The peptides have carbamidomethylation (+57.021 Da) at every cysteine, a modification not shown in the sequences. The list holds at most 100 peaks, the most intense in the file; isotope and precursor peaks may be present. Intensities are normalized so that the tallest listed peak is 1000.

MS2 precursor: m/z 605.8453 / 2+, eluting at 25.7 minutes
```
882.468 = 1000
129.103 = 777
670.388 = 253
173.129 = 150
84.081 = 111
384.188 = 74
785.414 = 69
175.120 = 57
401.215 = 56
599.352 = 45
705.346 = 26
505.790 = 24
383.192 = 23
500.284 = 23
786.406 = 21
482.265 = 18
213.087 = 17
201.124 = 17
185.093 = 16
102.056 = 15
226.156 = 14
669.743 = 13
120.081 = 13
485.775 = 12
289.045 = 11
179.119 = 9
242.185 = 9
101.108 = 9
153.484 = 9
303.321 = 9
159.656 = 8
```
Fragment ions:
175.120	y1 +R
401.215	y3 +PE
500.284	y4 +V
599.352	y5 +V
670.388	y6 +A
785.414	y7 +D
882.468	y8 +P
505.790	y9^2+ +K
201.124	b2 +SI
384.188	y3-NH3
173.129	a2
185.093	int(PD-CO)
213.087	int(PD)
226.156	int(KP)
242.185	int(IK)
383.192	int(PDAV)
482.265	int(PDAVV)
84.081	imm. K-NH3
101.108	imm. K
102.056	imm. E
Potential peptides:
* SIKPDAVVPER 99%
Molecular formula: C53H91N15O17 | Mass error: +3.6 ppm | Bonds covered: 8 of 10 | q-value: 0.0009 | Protein's organism: Saccharomyces cerevisiae | Order not fixed by the main ion series: S1-I2, P9-E10

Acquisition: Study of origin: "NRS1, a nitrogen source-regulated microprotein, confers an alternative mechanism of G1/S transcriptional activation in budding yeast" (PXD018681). Material from Saccharomyces cerevisiae was analysed. Freezer-mill lysis, anti-MYC immunoprecipitation on protein G Sepharose, SDS-PAGE whole-lane excision, in-gel trypsin digestion; C18 nanoLC (56-min gradient) on Q Exactive HF, top-15 data-dependent HCD. Conditions of this sample: strain: S288C (BY4741); material: cells; extract: anti-MYC immunoprecipitate. Peptides were produced with trypsin as the protease. Spectra from Q Exactive HF.